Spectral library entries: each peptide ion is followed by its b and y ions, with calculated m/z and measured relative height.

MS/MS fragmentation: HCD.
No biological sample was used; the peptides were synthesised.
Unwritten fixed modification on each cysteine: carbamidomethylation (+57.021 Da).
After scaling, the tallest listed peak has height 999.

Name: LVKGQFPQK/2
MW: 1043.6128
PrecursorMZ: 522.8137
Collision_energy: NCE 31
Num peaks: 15
147.1128 181 y1
213.1598 176 b2
275.1714 40 y2
372.2242 429 y3
398.2762 15 b4
416.7374 985 y7^2
466.2716 224 y8^2
519.2925 119 y4
526.3348 42 b5
647.3511 15 y5
673.4032 112 b6
704.3726 832 y6
832.4676 999 y7
898.5145 39 b8
931.5359 110 y8

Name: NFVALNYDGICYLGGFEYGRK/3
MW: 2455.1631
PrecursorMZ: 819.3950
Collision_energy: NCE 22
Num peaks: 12
147.1128 28 y1
262.1186 501 b2
361.1870 514 b3
432.2242 221 b4
545.3082 92 b5
760.3718 91 y13^2
817.8852 135 y14^2
899.4169 199 y15^2
956.4384 428 y16^2
1012.9803 456 y17^2
1048.4989 999 y18^2
1098.0331 743 y19^2

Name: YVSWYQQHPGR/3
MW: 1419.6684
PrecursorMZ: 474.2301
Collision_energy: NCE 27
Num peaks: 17
175.1190 92 y1
232.1404 29 y2
263.1390 206 b2
297.6590 7 y5^2
329.1932 423 y3
350.1711 25 b3
361.6883 14 y6^2
443.2199 339 y7^2
466.2521 194 y4
536.2504 140 b4
536.2596 140 y8^2
579.7756 999 y9^2
594.3107 180 y5
629.3098 117 y10^2
722.3693 200 y6
885.4326 264 y7
1071.5118 7 y8